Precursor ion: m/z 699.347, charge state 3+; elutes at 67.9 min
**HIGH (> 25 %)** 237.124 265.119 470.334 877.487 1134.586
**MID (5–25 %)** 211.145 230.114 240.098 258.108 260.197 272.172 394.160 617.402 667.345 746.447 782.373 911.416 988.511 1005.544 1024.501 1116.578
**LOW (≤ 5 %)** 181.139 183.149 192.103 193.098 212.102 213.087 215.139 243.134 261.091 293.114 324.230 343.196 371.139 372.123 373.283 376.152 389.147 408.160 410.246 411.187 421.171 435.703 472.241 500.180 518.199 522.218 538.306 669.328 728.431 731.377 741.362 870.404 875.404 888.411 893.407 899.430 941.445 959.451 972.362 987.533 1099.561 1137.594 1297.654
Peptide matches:
1. TQLEWTEAILEDEQTQR[+6.0201] | 0.99
Elemental formula: C83[13C]6H140N24O34 | Share of listed intensity explained: 20% | Cleavages seen: 13 of 16 | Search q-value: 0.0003 | Neutral mass: 2095.019 Da | Order not fixed by the main ion series: T1-Q2, W5-T6, T15-Q16
Peaks accounted for: {"181.139": "y1 +R[+6.0201]", "410.246": "y3 +TQ", "538.306": "y4 +Q", "667.345": "y5 +E", "782.373": "y6 +D", "911.416": "y7 +E", "1024.501": "y8 +L", "1137.594": "y9 +I", "669.328": "y11 2+ +EA", "230.114": "b2 +TQ", "343.196": "b3 +L", "472.241": "b4 +E", "888.411": "b7 +WTE", "959.451": "b8 +A", "893.407": "y7-H2O", "212.102": "b2-H2O", "213.087": "b2-NH3", "741.362": "b6-H2O", "870.404": "b7-H2O", "941.445": "b8-H2O"}

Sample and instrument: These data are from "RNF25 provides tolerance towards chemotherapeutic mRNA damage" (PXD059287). Source organism: Homo sapiens. Conditions of this sample: strain: HAP1; material: cells; dose: 5 µM; time: 4 hours; extract: diGly (ubiquitin remnant) peptide enrichment. Digestion protease: trypsin. Peptides were fragmented with HCD and the spectra were recorded on Q Exactive Plus.